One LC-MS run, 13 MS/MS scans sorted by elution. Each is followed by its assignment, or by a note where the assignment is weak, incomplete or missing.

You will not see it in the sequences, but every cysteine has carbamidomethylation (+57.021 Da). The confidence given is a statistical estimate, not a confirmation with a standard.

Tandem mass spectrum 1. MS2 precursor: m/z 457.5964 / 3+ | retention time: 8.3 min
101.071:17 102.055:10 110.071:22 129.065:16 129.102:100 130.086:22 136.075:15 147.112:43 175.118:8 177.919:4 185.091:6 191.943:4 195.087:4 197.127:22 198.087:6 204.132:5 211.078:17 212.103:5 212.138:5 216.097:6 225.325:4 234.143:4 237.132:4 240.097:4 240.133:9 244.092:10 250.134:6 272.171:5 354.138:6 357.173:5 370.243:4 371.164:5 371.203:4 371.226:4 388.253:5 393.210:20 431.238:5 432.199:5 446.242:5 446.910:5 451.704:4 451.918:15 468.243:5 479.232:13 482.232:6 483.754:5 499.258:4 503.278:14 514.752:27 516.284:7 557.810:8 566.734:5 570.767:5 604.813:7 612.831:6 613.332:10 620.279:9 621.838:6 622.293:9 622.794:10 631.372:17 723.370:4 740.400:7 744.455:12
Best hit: KQNQQLKDQLK - 99%
Peak identities: imm Q = 101.071, y1-H2O = 129.102, y1-NH3 = 130.086, y1 = 147.112, b2-NH3 = 240.133, b4^2+ = 250.134, int DQL = 357.173, y3-H2O = 370.243, int QNQ = 371.164, b3 = 371.203, y3-NH3 = 371.226, y3 = 388.253, precursor-NH3^3+ = 451.918, b4-NH3 = 482.232, b8-NH3^2+ = 483.754, b4 = 499.258, y4 = 503.278, y9^2+ = 557.810, b10^2+ = 612.831, y10^2+ = 621.838, y5 = 631.372, b6-NH3 = 723.370, b6 = 740.400, y6 = 744.455

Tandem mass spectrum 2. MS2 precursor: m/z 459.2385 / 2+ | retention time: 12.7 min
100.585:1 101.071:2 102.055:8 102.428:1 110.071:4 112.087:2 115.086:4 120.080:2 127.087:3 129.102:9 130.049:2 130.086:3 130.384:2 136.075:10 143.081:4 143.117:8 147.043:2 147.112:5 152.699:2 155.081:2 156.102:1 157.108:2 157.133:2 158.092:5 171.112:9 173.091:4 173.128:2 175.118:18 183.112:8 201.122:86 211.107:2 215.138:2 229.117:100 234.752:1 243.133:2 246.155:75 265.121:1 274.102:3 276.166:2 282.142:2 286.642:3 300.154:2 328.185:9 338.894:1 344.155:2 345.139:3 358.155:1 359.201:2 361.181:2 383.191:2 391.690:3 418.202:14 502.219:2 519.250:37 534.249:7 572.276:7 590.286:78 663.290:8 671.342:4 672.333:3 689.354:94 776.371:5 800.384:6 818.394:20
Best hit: EVVADQTR - 60%; VEVADQTR - 25%; something else - 15%
Two adjacent residues could be the other way round.
Peak identities, taking the likeliest candidate: imm Q = 101.071, a1 = 102.055, imm R-NH3 = 112.087, int VA-CO = 143.117, y1-H2O = 157.108, y1-NH3 = 158.092, int VA = 171.112, y1 = 175.118, a2 = 201.122, b2-H2O = 211.107, b2 = 229.117, y2 = 276.166, y5-H2O^2+ = 286.642, b3 = 328.185, int DQT = 345.139, y4-NH3 = 502.219, y4 = 519.250, y5-H2O = 572.276, y5 = 590.286, y6-H2O = 671.342, y6-NH3 = 672.333, y6 = 689.354

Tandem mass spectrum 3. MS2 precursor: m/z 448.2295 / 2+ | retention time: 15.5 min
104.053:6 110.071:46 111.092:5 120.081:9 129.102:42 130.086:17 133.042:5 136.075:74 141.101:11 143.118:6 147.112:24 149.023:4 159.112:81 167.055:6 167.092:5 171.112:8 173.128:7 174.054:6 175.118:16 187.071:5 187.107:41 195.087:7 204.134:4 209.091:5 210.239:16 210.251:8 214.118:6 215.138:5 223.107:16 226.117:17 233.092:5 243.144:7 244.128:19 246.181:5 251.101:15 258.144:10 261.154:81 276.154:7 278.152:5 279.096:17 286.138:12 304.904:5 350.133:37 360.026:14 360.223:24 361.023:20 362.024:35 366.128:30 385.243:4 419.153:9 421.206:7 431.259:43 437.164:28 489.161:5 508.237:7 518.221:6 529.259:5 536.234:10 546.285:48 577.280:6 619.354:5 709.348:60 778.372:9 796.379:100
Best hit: unknown

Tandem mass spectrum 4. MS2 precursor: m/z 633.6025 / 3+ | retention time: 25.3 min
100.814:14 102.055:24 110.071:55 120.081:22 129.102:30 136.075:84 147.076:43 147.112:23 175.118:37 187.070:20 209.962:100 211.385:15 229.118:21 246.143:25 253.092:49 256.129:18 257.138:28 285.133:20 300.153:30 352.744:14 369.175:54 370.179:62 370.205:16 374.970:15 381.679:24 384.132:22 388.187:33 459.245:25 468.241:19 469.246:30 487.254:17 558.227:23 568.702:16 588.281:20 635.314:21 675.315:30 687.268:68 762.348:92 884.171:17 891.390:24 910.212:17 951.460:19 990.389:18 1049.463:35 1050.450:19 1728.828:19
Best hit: HFSEGEYGTESSEFHR - 99%
Peak identities: imm E = 102.055, imm H = 110.071, imm F = 120.081, imm Y = 136.075, y1 = 175.118, int EG = 187.070, a2 = 257.138, b2 = 285.133, y6^2+ = 381.679, y3 = 459.245, b5 = 558.227, y4 = 588.281, y5 = 675.315, b6 = 687.268, y6 = 762.348, y7 = 891.390, b9-H2O = 990.389, y9 = 1049.463

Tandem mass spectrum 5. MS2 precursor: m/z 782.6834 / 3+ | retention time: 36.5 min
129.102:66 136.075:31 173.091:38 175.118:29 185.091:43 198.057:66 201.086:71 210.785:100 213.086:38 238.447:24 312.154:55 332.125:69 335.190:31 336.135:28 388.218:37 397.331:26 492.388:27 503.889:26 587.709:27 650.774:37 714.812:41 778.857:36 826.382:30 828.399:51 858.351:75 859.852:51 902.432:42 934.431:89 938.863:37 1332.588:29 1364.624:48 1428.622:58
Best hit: AEMM[+15.9949]PDVKPDM[+15.9949]SGVTQFDSTK - 90%
Peak identities: y1-H2O = 129.102, a2 = 173.091, b2 = 201.086, int PDV = 312.154, b3 = 332.125, y3 = 335.190, y13^2+ = 714.812, y14^2+ = 778.857, y7 = 826.382, y15^2+ = 828.399, y17-CH4SO^2+ = 902.432, y17^2+ = 934.431, y13-CH4SO = 1364.624, y13 = 1428.622

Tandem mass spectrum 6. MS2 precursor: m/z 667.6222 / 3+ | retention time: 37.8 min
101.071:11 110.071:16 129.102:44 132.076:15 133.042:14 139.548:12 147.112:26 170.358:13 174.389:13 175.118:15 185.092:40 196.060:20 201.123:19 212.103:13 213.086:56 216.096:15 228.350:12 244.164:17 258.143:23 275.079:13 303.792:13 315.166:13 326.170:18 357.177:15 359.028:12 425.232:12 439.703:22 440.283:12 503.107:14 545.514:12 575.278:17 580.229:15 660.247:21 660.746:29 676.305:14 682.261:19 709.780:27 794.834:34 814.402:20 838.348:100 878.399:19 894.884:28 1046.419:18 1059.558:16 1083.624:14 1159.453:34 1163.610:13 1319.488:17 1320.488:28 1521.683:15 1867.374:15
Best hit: DPISGLVCGGPEHGSCACK - 90%
Peak identities: imm H = 110.071, y1-H2O = 129.102, imm C(cam) = 133.042, y1 = 147.112, a2 = 185.092, int IS = 201.123, int GGP = 212.103, b2 = 213.086, int ISG = 258.143, int CGG = 275.079, b3 = 326.170, y11^2+ = 580.229, y12^2+ = 660.247, y12^2+ isotope = 660.746, y6 = 682.261, y13^2+ = 709.780, y15^2+ = 794.834, y16^2+ = 838.348, y17^2+ = 894.884, y11 = 1159.453, y12 = 1319.488, y12 isotope = 1320.488

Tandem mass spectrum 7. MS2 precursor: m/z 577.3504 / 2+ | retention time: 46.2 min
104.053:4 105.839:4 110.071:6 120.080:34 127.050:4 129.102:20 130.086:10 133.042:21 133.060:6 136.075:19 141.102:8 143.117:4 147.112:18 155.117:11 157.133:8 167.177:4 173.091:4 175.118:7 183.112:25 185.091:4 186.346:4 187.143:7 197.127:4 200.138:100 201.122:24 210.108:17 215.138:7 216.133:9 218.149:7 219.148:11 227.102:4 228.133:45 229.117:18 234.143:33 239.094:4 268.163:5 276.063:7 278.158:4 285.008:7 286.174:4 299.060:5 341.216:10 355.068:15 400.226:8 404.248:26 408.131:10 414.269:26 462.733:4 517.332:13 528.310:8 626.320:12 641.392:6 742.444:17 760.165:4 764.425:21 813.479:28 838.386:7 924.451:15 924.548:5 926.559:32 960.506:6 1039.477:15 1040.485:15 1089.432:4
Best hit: NIIATLNPVAK - 99%
Peak identities: y1-H2O = 129.102, y1-NH3 = 130.086, y1 = 147.112, a2 = 200.138, y2-NH3 = 201.122, y2 = 218.149, b2 = 228.133, int PVA = 268.163, int IAT = 286.174, b3 = 341.216, y4 = 414.269, y5 = 528.310, y6 = 641.392, y7 = 742.444, y8 = 813.479, y9 = 926.559

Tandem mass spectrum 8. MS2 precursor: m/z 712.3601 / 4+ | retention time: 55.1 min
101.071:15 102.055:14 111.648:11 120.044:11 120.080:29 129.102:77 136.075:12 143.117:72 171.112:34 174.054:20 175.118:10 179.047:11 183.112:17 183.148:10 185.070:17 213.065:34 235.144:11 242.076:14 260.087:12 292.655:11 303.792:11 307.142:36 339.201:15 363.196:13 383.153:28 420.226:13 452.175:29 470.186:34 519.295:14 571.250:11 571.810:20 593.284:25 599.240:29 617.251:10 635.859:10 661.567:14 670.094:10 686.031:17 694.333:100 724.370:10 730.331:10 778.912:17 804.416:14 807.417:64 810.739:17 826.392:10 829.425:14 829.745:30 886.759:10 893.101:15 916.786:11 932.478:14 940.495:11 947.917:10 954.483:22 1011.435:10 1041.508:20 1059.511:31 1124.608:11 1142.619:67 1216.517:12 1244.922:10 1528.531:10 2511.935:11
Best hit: unassigned

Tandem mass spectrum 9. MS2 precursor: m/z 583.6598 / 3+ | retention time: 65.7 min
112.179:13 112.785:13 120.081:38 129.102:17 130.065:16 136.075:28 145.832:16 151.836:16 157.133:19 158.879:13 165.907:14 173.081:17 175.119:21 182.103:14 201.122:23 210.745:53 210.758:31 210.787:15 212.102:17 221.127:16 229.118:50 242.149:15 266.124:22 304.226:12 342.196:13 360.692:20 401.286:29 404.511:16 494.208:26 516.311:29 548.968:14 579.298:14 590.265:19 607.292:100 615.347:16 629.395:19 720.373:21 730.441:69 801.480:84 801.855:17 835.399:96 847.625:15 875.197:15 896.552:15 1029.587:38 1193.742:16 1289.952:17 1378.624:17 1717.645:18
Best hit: HQGGGGLIDLATIDIIR - 99%
Peak identities: y1 = 175.119, int ID-CO = 201.122, int ID = 229.118, b2 = 266.124, b8^2+ = 360.692, y3 = 401.286, b6 = 494.208, y4 = 516.311, a7 = 579.298, b7-NH3 = 590.265, b7 = 607.292, y5 = 629.395, b8 = 720.373, y6 = 730.441, y7 = 801.480, b9 = 835.399, y8-H2O = 896.552, y9 = 1029.587

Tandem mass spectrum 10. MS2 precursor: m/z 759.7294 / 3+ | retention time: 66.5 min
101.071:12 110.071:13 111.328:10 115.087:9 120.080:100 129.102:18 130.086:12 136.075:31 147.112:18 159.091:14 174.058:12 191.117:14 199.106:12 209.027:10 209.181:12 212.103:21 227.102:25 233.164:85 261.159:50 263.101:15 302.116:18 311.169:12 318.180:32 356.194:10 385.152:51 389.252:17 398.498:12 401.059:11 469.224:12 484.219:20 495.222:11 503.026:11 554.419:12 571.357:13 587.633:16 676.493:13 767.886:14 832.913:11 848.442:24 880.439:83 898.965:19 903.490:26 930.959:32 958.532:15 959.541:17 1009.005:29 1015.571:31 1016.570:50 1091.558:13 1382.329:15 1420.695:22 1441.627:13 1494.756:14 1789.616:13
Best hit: LFGVTPEIEAEIEKEM[+15.9949]GQIK - 90%
Peak identities: imm Q = 101.071, imm F = 120.080, y1-H2O = 129.102, y1-NH3 = 130.086, y1 = 147.112, a2 = 233.164, b2 = 261.159, b3 = 318.180, int PEIE = 469.224, y15-CH4SO^2+ = 848.442, y15^2+ = 880.439, y16-CH4SO^2+ = 898.965, y16^2+ = 930.959, y18^2+ = 1009.005, y12 = 1420.695

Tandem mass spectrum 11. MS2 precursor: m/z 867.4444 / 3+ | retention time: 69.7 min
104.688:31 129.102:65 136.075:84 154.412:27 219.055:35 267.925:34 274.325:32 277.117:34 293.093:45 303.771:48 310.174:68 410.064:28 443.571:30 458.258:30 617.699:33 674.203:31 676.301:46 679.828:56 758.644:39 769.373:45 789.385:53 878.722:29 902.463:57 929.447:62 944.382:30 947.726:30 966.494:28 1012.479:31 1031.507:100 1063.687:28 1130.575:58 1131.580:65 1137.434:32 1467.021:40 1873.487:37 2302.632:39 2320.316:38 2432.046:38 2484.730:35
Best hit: KVETIEDNVQNSLVEILNHDYK - 90%
Peak identities: y1-H2O = 129.102, imm Y = 136.075, y2 = 310.174, b4 = 458.258, y5 = 676.301, y6 = 789.385, y7 = 902.463, b8 = 929.447, y8 = 1031.507, y9 = 1130.575, y9 isotope = 1131.580

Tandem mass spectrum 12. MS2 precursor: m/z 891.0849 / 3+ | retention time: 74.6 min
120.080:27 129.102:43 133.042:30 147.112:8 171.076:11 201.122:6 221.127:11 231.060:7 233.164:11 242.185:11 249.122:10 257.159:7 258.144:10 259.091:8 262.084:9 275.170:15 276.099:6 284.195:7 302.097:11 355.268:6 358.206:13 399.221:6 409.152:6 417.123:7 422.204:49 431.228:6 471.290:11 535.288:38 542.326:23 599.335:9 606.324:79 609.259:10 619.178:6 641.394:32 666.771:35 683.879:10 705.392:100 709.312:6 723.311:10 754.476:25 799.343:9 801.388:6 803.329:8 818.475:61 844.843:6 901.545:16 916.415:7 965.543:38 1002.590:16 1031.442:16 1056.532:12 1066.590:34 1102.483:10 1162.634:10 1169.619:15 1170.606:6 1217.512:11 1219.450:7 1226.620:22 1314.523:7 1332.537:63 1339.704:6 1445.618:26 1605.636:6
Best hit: IKLEDSDDDADDLCTFIVALM[+15.9949]QK - 99%
Peak identities: imm F = 120.080, y1-H2O = 129.102, imm C(cam) = 133.042, y1 = 147.112, int TF-CO = 221.127, int DD = 231.060, b2 = 242.185, int TF = 249.122, y2-H2O = 257.159, y2-NH3 = 258.144, int CT = 262.084, y2 = 275.170, int M[+15.9949]Q = 276.099, int IVA = 284.195, int DDA = 302.097, b3 = 355.268, y3-CH4SO = 358.206, int CTF = 409.152, int DDDA = 417.123, y3 = 422.204, int VALM[+15.9949] = 431.228, y4-CH4SO = 471.290, y4 = 535.288, y5-CH4SO = 542.326, b5 = 599.335, y5 = 606.324, b11^2+ = 609.259, y6-CH4SO = 641.394, b12^2+ = 666.771, y6 = 705.392, b13^2+ = 723.311, y7-CH4SO = 754.476, b7 = 801.388, b14^2+ = 803.329, y7 = 818.475, b15-H2O^2+ = 844.843, y8-CH4SO = 901.545, b8 = 916.415, y8 = 965.543, y9-CH4SO = 1002.590, b9 = 1031.442, y9 = 1066.590, b10 = 1102.483, b11 = 1217.512, y10 = 1226.620, b12-H2O = 1314.523, b12 = 1332.537, y11 = 1339.704, b13 = 1445.618, b14 = 1605.636

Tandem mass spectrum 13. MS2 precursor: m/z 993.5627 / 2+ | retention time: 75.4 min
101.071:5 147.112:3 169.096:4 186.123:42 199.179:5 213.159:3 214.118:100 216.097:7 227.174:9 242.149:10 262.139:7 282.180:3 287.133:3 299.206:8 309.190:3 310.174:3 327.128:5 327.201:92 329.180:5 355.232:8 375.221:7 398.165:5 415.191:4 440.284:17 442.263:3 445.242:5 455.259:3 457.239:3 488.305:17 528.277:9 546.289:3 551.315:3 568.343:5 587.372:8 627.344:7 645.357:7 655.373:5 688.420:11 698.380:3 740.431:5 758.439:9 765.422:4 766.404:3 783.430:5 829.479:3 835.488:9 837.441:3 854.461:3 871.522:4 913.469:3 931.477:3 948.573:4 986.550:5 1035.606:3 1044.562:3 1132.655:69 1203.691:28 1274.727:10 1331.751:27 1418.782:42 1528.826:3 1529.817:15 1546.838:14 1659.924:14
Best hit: NVILQSGAAPALYTVLLDK - 99%
Peak identities: imm Q = 101.071, y1 = 147.112, int AP = 169.096, a2 = 186.123, int IL-CO = 199.179, int VI = 213.159, b2 = 214.118, int QS = 216.097, int IL = 227.174, int LQ = 242.149, y2 = 262.139, int PAL = 282.180, int SGAA = 287.133, a3 = 299.206, b3-H2O = 309.190, b3-NH3 = 310.174, b3 = 327.201, int LQS = 329.180, int ILQ = 355.232, y3 = 375.221, b4 = 440.284, int ILQS = 442.263, int PALY = 445.242, y4 = 488.305, int PALYT = 546.289, b5-NH3 = 551.315, b5 = 568.343, y5 = 587.372, int PALYTV = 645.357, b6 = 655.373, y6 = 688.420, b8-H2O = 765.422, b8-NH3 = 766.404, b8 = 783.430, b9-NH3 = 837.441, b9 = 854.461, y9 = 1035.606, y10 = 1132.655, y11 = 1203.691, y12 = 1274.727, y13 = 1331.751, y14 = 1418.782, y15-H2O = 1528.826, y15-NH3 = 1529.817, y15 = 1546.838, y16 = 1659.924

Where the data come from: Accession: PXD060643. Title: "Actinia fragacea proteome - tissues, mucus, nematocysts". In terms of species, the sample is from Actinia fragacea. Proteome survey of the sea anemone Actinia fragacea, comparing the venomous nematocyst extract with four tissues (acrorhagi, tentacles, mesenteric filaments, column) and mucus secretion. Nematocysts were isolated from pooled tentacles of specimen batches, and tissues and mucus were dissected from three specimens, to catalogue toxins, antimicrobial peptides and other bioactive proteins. The sample: extract: SDT buffer protein extract, trypsin digest. enzyme=trypsin. Data acquired on Q Exactive HF.